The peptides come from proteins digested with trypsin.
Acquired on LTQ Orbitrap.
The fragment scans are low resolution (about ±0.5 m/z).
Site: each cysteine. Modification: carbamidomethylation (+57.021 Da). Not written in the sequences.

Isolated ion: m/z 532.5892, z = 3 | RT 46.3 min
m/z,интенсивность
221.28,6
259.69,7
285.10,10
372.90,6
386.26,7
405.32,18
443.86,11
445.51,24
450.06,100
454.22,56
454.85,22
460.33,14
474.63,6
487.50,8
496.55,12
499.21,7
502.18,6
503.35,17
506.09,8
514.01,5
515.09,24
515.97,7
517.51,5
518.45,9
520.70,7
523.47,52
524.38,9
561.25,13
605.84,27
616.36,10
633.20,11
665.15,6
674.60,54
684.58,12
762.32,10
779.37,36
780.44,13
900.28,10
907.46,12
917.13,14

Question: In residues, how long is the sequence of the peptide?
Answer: 13 amino acid residues.

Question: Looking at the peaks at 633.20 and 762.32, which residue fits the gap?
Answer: Measured gap 129.12 versus residue mass 129.04: a match to glutamate (E).

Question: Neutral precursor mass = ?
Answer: Computed: 1594.746 Da. Method: (m/z − 1.00728) × 3.

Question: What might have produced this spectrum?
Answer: TFHFDSVEDIHSR[Label:13C(6)] (very high, 99%)

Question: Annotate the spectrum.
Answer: 259.69: y4++, 386.26: b3, 405.32: y3, 443.86: b11+++ or y11-H2O+++, 450.06: y11+++, 474.63: y8++, 499.21: y12+++, 515.09: b4-H2O, 515.97: b4-H2O isotope, 518.45: y4, 523.47: y9-H2O++, 605.84: y10++, 616.36: y5-NH3, 633.20: y5, 674.60: y11++, 762.32: y6

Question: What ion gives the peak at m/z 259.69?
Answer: Ion: y4++. m/z: 259.69. Corresponds to the last 4 residues (IHSR), charge 2+.

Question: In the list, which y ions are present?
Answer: y3, y4, y5, y6, y8, y10, y11 and y12.